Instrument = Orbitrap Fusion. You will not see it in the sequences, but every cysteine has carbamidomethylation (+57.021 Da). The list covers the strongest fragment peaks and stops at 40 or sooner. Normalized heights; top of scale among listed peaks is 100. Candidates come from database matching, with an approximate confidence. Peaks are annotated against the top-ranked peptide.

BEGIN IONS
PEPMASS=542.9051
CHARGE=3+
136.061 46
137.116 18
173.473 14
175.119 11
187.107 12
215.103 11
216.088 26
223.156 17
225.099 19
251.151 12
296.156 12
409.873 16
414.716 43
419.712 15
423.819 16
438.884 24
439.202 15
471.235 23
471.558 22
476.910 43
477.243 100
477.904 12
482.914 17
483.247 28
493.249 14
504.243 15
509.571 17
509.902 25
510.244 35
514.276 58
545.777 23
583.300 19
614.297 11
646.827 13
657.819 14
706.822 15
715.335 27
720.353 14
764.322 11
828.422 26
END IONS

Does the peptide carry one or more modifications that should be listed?
Yes (phosphorylation on S9).

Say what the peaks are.
175.12 y1
187.11 a2
215.10 b2
439.20 b4
510.24 parent-98^3+
514.28 y4
545.78 y9-98^2+
583.30 y5-98
614.30 y10-98^2+
657.82 y11-98^2+
706.82 y11^2+
715.34 y12-98^2+
720.35 y6-98
764.32 y12^2+

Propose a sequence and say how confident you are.
VDSHLQEHS[+79.9663]PNQR 99%

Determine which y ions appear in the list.
y1, y4, y11 and y12.

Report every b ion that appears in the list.
b2 and b4.

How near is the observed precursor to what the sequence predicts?
m/z calculated: 542.9055. Resulting error: -0.8 ppm.

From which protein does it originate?
Zinc finger protein 614 (ZNF614, Q8N883), residues 84 to 96.